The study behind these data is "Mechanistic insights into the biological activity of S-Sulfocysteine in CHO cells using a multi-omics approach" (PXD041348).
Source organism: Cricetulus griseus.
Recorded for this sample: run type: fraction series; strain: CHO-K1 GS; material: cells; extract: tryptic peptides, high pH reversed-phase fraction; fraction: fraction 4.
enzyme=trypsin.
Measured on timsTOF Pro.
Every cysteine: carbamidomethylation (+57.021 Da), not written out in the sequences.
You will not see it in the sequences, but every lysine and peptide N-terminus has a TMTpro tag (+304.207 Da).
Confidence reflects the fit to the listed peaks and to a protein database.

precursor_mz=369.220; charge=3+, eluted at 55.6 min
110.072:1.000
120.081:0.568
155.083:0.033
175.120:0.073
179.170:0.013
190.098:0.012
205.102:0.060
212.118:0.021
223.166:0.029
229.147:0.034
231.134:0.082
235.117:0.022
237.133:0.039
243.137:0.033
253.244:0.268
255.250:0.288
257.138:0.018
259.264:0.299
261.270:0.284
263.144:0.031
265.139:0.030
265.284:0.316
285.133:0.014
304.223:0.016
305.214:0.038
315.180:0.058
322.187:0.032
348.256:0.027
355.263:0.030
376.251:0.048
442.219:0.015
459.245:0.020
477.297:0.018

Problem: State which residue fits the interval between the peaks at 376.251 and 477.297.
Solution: Gap 101.046: threonine (T), residue mass 101.048.

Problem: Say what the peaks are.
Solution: imm. H = 110.07; imm. F = 120.08; y1 = 175.12; int. HF-CO = 257.14; int. HF = 285.13; cleaved tag = 305.21; y5++ = 315.18; y2 = 322.19; a1 = 348.26; b1 = 376.25; y3-NH3 = 442.22; y3 = 459.25; b2 = 477.30

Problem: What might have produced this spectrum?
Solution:
1. ATGLHFR (firm)

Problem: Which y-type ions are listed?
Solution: y1, y2, y3 and y5.